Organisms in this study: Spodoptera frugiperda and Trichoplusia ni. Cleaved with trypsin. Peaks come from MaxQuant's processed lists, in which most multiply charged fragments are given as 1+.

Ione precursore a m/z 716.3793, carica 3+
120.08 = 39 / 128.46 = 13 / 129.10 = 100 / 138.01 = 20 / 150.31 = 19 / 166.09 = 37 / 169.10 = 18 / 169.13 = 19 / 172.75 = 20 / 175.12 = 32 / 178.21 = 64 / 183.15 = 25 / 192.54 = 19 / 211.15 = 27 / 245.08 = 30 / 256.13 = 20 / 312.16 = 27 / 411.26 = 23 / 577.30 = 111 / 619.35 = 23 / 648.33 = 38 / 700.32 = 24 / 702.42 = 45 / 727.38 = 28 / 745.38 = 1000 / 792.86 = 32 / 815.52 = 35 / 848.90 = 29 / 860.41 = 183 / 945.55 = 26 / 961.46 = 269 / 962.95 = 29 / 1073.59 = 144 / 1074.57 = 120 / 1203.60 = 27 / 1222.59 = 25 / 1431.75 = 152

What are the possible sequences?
{"KYPLTVLEELTDPASEVSR": 0.99}

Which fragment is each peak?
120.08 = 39 unknown / 128.46 = 13 unknown / 129.10 = 100 unknown / 138.01 = 20 unknown / 150.31 = 19 unknown / 166.09 = 37 unknown / 169.10 = 18 PA internal / 169.13 = 19 unknown / 172.75 = 20 unknown / 175.12 = 32 y1 / 178.21 = 64 unknown / 183.15 = 25 PL-CO internal / 192.54 = 19 unknown / 211.15 = 27 PL internal / 245.08 = 30 unknown / 256.13 = 20 unknown / 312.16 = 27 unknown / 411.26 = 23 PLTV internal / 577.30 = 111 y5 / 619.35 = 23 unknown / 648.33 = 38 y6 / 700.32 = 24 unknown / 702.42 = 45 b6 / 727.38 = 28 y7-H2O / 745.38 = 1000 y7 / 792.86 = 32 unknown / 815.52 = 35 b7 / 848.90 = 29 unknown / 860.41 = 183 y8 / 945.55 = 26 unknown / 961.46 = 269 y9 / 962.95 = 29 unknown / 1073.59 = 144 b9 / 1074.57 = 120 unknown / 1203.60 = 27 y11 / 1222.59 = 25 unknown / 1431.75 = 152 unknown

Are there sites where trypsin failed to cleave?
The missed-cleavage count is 1, with no cut after K1.

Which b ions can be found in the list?
b6, b7 and b9.

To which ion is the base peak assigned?
m/z 745.38 = y7; the last 7 residues (PASEVSR), charge 1+.